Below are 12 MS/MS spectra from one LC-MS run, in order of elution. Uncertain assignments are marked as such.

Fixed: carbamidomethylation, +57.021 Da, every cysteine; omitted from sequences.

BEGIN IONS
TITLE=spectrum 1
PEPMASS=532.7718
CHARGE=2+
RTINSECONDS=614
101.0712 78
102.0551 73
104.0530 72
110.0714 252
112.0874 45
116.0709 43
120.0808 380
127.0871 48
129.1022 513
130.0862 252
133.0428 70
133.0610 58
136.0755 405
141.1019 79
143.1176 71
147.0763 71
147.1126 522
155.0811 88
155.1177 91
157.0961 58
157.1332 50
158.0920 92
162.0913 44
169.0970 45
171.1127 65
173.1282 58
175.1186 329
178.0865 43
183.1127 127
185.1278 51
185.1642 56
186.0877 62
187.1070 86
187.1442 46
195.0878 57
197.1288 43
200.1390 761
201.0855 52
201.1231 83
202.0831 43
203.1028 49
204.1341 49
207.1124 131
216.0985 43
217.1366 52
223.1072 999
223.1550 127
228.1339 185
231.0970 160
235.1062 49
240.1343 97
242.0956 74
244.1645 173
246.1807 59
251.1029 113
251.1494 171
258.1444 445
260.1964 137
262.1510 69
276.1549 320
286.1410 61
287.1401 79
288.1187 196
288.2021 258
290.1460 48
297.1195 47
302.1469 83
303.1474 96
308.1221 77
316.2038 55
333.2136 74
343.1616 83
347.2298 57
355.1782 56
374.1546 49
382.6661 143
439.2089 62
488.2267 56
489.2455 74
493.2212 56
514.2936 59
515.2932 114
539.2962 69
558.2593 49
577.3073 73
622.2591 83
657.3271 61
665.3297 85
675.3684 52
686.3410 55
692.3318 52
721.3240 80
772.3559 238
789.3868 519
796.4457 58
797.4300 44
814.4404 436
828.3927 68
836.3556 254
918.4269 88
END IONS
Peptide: SYGLRPDEK, 60% / another sequence or form, 40%
Ions assigned: 223.11 = a2 | 147.11 = y1 | 789.39 = b7 | 129.10 = y1-H2O | 258.14 = y2-H2O | 814.44 = y7 | 136.08 = imm(Y) | 276.15 = y2 | 130.09 = y1-NH3 | 772.36 = b7-NH3 | 251.10 = b2 | 918.43 = b8 | 308.12 = b3 | 102.06 = imm(E) | 577.31 = b5 | 657.33 = b6-NH3 | 374.15 = y3-NH3 | 112.09 = imm(R-NH3)
Probable co-eluting peptide: NIDVEM(+15.99)NGR (2+, m/z 532.24): 175.12 = y1 | 228.13 = b2 | 343.16 = b3 | 493.22 = y4 | 622.26 = y5 | 721.32 = y6 | 836.36 = y7

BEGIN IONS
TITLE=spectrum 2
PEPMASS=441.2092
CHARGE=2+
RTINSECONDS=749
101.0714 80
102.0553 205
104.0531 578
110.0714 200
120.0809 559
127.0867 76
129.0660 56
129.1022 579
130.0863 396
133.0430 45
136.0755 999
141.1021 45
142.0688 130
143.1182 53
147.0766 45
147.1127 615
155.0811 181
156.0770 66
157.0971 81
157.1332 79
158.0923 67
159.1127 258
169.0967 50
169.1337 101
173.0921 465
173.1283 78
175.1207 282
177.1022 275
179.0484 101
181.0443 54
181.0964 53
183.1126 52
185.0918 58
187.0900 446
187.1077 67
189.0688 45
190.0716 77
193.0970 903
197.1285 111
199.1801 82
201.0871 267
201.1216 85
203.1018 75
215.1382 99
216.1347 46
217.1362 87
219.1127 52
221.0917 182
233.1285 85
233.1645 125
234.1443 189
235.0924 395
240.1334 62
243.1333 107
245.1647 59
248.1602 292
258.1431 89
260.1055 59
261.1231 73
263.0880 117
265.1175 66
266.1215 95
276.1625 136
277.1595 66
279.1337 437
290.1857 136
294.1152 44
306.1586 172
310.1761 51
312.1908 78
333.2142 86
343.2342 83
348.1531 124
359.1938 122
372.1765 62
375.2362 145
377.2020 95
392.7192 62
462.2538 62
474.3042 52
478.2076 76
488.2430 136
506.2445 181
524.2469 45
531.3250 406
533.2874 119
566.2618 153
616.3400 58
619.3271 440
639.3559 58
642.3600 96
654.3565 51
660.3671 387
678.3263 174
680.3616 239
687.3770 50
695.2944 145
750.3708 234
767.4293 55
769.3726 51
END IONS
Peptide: MMIEETK, 95%
Precursor error: +0.5 ppm
Ions assigned: 147.11 = y1 | 129.10 = y1-H2O | 104.05 = imm(M) | 619.33 = y5 | 130.09 = y1-NH3 | 235.09 = a2 | 248.16 = y2 | 750.37 = y6 | 102.06 = imm(E) | 506.24 = y4 | 359.19 = y3-H2O | 263.09 = b2 | 377.20 = y3 | 372.18 = int. IEE
Probable co-eluting peptide: GYEGVVTR (2+, m/z 440.73): 175.12 = y1 | 221.09 = b2 | 375.24 = y3 | 474.30 = y4 | 531.33 = y5 | 660.37 = y6

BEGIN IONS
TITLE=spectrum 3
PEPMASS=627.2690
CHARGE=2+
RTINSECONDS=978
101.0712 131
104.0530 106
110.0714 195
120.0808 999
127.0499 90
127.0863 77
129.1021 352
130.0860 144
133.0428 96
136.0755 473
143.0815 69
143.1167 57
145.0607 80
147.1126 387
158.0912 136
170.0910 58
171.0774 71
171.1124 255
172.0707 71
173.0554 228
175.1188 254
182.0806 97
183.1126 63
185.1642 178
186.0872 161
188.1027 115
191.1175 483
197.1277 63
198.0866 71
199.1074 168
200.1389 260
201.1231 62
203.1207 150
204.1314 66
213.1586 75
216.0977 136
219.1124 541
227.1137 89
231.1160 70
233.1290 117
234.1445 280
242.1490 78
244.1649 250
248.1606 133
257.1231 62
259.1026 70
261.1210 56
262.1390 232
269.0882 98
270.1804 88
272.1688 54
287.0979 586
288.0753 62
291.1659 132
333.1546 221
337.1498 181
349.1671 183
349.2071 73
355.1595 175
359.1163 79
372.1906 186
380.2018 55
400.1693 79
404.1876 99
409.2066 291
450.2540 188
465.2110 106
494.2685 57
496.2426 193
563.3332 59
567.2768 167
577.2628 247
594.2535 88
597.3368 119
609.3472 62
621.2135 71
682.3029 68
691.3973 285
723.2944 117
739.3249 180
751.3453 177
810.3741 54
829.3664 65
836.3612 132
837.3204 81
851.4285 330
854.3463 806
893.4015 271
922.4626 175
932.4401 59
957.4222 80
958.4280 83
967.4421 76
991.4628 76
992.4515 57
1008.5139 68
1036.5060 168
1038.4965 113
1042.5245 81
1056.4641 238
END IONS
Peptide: unidentified

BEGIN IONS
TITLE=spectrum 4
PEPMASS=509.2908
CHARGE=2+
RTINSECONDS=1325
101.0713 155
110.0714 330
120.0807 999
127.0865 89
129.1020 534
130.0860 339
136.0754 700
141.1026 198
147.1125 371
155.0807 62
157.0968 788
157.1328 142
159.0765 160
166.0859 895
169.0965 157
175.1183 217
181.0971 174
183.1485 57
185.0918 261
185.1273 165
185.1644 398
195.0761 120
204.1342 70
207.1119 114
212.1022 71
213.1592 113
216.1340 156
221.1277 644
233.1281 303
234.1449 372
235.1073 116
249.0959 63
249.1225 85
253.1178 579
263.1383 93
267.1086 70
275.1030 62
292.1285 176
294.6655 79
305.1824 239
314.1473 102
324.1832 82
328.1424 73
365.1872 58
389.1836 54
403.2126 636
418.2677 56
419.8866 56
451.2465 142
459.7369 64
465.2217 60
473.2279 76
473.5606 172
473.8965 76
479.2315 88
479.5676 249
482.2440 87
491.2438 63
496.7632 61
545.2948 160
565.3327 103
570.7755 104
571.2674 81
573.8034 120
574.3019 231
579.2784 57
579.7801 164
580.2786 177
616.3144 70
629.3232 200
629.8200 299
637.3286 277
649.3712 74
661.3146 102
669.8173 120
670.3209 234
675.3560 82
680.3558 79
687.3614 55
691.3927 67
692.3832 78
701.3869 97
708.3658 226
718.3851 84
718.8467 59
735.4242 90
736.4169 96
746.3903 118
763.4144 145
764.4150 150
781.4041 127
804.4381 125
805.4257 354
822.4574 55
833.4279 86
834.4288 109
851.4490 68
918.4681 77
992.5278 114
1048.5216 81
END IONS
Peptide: VIPAGASAFGK, 75% / another sequence or form, 25%
Ions assigned: 120.08 = imm(F) | 403.21 = y9++ | 129.10 = y1-H2O | 185.16 = a2 | 147.11 = y1 | 805.43 = y9 | 130.09 = y1-NH3 | 637.33 = y7 | 708.37 = y8 | 451.25 = y10-NH3++ | 213.16 = b2 | 649.37 = b8-H2O | 204.13 = y2
Probable co-eluting peptide: SPYQEHTDFLASK (3+, m/z 508.24): 185.09 = b2 | 234.14 = y2 | 305.18 = y3 | 418.27 = y4 | 565.33 = y5 | 680.36 = y6 | 781.40 = y7 | 918.47 = y8

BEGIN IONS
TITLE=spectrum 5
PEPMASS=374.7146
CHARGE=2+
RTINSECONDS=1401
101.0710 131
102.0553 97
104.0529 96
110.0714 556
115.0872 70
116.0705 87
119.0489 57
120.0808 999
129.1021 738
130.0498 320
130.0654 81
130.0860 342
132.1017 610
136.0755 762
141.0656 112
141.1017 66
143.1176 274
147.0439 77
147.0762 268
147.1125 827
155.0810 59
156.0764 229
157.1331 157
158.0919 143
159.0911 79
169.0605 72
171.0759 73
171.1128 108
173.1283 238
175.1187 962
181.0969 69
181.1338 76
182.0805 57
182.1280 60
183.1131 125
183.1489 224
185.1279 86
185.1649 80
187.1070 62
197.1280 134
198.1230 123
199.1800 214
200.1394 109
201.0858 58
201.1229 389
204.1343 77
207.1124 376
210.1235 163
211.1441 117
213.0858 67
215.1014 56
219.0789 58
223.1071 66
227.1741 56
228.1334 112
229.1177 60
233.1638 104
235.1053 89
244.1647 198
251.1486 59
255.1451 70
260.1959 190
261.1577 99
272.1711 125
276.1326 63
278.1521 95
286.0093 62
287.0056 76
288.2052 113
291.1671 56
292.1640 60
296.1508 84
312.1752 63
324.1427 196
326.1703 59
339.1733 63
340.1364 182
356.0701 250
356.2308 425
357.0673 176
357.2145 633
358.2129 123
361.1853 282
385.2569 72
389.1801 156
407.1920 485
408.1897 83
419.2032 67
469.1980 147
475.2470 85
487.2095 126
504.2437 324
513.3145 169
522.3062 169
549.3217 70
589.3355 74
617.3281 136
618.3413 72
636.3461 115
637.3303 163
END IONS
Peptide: unassigned

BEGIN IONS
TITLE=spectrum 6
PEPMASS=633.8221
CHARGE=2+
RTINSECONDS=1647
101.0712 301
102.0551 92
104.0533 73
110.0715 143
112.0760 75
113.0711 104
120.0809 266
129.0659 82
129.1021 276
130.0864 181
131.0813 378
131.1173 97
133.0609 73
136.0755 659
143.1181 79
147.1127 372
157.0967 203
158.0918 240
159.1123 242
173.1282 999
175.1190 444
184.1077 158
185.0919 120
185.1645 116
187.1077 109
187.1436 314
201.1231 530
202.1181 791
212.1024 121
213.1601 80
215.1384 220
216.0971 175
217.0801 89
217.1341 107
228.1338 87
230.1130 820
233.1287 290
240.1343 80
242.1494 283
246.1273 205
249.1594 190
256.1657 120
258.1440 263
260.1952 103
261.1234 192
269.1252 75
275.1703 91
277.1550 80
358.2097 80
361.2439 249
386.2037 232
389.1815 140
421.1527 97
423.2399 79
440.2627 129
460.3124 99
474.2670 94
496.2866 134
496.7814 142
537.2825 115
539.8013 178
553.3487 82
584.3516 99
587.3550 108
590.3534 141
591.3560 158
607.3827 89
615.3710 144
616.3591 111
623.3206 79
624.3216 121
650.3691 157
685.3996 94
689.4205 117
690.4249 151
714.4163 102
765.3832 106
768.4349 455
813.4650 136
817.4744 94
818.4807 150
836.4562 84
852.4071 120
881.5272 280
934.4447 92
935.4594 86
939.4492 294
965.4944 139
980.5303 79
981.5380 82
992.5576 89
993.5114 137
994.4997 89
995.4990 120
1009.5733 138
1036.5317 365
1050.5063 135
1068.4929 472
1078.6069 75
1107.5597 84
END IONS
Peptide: unassigned

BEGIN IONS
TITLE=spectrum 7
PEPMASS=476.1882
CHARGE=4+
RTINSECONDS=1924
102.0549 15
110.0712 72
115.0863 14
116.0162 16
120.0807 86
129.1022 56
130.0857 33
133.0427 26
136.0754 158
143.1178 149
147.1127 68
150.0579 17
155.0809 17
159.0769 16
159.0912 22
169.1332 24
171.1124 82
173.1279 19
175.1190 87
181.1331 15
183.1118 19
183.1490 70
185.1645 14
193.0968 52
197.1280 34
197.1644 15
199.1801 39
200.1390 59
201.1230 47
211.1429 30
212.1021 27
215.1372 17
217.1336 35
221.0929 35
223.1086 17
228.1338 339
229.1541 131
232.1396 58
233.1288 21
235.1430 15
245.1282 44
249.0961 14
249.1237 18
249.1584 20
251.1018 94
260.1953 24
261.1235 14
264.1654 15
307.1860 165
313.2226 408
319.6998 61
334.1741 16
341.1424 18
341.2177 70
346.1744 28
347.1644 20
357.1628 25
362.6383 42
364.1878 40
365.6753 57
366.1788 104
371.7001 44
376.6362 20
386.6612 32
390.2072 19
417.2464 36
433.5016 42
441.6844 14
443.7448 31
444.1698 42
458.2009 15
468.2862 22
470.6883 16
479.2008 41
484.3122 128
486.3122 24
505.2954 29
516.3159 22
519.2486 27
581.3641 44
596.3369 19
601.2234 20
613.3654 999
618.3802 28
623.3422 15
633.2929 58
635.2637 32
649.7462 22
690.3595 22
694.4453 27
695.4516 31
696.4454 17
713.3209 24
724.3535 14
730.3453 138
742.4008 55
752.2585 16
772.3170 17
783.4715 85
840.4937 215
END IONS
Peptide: unidentified
Seems to contain ions of: KIEIPLPNEQSR (3+, m/z 475.27): 175.12 = y1 | 390.21 = y3 | 484.31 = b4 | 519.25 = y4 | 581.36 = b5 | 633.29 = y5 | 694.45 = b6 | 730.35 = y6

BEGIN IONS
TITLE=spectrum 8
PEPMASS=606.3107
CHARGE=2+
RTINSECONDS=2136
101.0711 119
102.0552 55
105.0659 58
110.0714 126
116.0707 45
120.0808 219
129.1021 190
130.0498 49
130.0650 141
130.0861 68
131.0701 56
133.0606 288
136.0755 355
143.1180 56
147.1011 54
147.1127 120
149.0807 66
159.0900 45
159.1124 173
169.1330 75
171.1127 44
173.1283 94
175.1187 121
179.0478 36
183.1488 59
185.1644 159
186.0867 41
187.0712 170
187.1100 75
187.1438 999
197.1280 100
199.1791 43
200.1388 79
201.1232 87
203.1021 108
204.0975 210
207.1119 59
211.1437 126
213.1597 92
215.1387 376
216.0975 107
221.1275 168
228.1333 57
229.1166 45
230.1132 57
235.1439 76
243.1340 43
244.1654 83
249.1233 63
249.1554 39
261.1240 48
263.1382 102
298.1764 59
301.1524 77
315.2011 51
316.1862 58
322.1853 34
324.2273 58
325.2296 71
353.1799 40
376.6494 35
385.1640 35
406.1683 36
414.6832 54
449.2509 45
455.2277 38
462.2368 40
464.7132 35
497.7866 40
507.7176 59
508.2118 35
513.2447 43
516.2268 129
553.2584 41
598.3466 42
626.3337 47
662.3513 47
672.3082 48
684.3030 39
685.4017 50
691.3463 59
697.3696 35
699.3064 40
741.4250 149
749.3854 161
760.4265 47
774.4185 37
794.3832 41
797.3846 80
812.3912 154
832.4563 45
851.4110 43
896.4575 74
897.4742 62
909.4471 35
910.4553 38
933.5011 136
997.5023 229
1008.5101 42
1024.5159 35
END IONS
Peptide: unidentified

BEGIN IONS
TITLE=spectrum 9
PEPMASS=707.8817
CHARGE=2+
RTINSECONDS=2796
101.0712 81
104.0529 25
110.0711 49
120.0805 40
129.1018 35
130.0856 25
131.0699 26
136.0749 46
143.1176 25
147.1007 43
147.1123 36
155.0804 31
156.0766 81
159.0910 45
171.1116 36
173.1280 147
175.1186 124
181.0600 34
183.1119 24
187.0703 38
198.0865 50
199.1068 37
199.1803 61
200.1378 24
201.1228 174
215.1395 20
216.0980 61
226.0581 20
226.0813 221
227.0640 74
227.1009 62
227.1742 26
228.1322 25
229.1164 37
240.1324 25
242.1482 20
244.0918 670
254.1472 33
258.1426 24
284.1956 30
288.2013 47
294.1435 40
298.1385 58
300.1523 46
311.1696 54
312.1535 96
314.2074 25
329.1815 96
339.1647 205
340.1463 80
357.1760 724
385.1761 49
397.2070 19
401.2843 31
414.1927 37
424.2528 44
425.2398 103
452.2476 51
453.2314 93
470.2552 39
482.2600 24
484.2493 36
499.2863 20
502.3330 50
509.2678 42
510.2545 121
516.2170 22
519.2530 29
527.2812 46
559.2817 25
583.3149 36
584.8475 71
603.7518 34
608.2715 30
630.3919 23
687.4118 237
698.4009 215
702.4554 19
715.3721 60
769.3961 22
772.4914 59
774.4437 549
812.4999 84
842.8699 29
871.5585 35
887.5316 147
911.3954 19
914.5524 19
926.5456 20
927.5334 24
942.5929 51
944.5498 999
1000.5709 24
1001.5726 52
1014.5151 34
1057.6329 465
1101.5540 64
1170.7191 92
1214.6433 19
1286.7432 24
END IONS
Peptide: SIISGELPVGWEK, 50% / another sequence or form, 50%
Ions assigned: 201.12 = b2 | 173.13 = a2 | 1101.55 = y10 | 715.37 = y6 | 159.09 = imm(W) | 470.26 = y8-H2O++ | 147.11 = y1 | 129.10 = y1-H2O | 1014.52 = y9 | 519.25 = y4 | 130.09 = y1-NH3 | 314.21 = b3 | 183.11 = b2-H2O | 258.14 = y2-H2O | 1214.64 = y11

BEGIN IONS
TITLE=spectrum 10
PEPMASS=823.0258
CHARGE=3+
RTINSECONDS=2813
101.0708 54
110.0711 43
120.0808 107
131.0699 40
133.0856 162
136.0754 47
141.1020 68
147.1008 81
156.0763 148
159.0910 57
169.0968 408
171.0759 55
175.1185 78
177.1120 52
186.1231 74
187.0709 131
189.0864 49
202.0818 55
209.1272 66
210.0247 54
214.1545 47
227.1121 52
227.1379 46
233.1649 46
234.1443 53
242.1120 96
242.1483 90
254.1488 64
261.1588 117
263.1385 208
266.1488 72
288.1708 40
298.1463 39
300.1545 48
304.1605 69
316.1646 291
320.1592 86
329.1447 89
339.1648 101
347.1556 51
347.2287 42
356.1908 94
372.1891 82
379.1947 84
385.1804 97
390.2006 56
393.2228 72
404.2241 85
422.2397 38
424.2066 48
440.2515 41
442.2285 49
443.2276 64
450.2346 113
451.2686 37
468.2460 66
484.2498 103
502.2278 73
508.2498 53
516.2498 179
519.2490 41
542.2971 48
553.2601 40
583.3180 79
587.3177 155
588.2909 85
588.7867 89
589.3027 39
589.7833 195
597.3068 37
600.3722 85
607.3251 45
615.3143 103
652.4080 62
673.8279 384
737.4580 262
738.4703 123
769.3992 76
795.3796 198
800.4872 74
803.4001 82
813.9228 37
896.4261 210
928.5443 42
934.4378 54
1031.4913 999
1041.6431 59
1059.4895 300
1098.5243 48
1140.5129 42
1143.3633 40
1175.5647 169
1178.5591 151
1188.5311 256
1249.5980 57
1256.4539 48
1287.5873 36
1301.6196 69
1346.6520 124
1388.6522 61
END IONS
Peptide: no confident match

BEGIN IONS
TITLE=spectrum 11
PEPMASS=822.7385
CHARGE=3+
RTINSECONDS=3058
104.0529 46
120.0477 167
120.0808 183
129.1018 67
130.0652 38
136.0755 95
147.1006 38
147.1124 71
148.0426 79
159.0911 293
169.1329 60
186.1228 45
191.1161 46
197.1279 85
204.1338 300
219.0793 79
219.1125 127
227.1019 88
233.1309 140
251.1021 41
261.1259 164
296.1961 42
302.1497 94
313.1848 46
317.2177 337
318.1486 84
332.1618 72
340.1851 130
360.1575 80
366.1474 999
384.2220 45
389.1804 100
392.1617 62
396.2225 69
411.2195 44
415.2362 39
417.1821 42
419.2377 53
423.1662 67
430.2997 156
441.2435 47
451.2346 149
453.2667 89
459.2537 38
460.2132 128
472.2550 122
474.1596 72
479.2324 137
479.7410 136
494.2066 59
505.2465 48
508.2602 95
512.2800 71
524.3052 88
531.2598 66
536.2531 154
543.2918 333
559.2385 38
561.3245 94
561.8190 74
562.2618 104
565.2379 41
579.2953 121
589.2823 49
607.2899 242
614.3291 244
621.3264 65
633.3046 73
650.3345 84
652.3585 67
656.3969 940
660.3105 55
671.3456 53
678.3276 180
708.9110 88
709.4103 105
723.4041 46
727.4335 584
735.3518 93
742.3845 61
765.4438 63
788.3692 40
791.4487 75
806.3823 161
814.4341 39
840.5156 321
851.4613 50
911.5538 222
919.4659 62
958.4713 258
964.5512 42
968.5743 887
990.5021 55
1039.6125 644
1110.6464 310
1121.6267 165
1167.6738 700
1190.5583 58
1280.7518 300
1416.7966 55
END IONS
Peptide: unassigned
Seems to contain ions of: FAM(+15.99)LGAAGAIAPEILGK (2+, m/z 823.45): 147.11 = y1 | 204.13 = y2 | 219.11 = b2 | 317.22 = y3 | 366.15 = b3 | 430.30 = y4 | 479.23 = b4 | 536.25 = b5 | 607.29 = b6 | 656.40 = y6 | 678.33 = b7 | 727.43 = y7 | 735.35 = b8 | 806.38 = b9 | 840.52 = y8 | 911.55 = y9 | 919.47 = b10 | 968.57 = y10 | 990.50 = b11 | 1039.61 = y11 | 1110.65 = y12 | 1167.67 = y13 | 1280.75 = y14

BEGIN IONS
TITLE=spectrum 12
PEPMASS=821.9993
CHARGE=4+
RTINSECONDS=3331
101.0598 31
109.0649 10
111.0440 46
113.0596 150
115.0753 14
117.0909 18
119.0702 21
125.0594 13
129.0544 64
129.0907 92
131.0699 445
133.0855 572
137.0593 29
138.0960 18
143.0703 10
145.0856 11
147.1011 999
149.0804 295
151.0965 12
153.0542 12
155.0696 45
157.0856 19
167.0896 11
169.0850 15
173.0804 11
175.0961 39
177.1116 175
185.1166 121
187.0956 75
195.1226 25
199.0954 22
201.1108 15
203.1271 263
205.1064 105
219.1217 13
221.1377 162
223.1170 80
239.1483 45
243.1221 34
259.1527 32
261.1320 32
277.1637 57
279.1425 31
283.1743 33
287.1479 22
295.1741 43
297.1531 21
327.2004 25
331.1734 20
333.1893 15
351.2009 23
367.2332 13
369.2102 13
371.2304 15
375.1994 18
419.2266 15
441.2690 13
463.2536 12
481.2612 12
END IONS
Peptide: no confident match

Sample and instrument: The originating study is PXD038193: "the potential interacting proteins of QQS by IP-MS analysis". The sample derives from Arabidopsis thaliana. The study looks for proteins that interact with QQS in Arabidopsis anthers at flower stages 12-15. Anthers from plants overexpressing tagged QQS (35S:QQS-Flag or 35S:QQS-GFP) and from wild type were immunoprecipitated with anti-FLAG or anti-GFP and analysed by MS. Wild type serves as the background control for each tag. Recorded for this sample: material: anthers; time: flower stage 12-15; genotype: QQS overexpression (35S:QQS-GFP); extract: anti-GFP immunoprecipitation. Cleavage enzyme: trypsin. Fragment spectra were generated by HCD and measured on LTQ.